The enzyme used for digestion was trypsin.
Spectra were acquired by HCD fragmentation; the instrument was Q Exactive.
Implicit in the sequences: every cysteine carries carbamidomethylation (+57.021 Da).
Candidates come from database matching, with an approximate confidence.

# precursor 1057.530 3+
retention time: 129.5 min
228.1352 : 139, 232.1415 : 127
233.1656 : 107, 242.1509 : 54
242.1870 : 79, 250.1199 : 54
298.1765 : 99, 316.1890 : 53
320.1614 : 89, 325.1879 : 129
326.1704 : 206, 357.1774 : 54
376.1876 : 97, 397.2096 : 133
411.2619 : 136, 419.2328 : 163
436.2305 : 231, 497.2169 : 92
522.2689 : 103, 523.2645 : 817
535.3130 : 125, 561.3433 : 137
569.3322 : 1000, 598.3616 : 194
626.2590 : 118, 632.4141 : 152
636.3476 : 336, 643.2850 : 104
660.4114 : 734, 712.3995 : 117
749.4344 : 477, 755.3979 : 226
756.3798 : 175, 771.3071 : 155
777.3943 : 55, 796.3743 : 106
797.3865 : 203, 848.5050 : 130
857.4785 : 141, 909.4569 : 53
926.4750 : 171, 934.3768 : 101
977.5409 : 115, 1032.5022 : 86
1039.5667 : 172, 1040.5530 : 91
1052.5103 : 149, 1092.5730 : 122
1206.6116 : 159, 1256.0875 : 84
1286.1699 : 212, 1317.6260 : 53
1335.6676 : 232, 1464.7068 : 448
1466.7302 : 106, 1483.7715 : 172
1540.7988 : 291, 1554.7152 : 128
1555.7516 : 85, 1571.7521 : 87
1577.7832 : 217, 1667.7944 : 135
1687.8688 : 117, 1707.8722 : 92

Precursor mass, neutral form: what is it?
That works out to 3169.568 Da: (m/z − 1.00728) × 3.

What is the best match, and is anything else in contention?
KITAFVPNDGCLNYIEENDEVLISGFGR, near certain

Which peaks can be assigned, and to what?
{"int. LN": 228.1352, "y2": 232.1415, "b2": 242.1870, "int. TAF": 320.1614, "int. TAFV": 419.2328, "y4": 436.2305, "y5": 523.2645, "b5": 561.3433, "a6": 632.4141, "y6": 636.3476, "b6": 660.4114, "y7": 749.4344, "b14(2+)": 797.3865, "y8": 848.5050, "b16-H2O(2+)": 909.4569, "y9": 977.5409, "y10": 1092.5730, "y11": 1206.6116, "y22(2+)": 1256.0875, "y12": 1335.6676, "y13": 1464.7068, "y14": 1577.7832}

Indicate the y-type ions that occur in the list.
y2, y4, y5, y6, y7, y8, y9, y10, y11, y12, y13, y14 and y22.

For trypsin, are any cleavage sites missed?
1, on the C-terminal side of K1.

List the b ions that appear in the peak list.
b2, b5, b6 and b14.

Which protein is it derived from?
Small ribosomal subunit protein uS12 (NEMVEDRAFT_v1g177191, A7RFJ1), residues 80 to 107.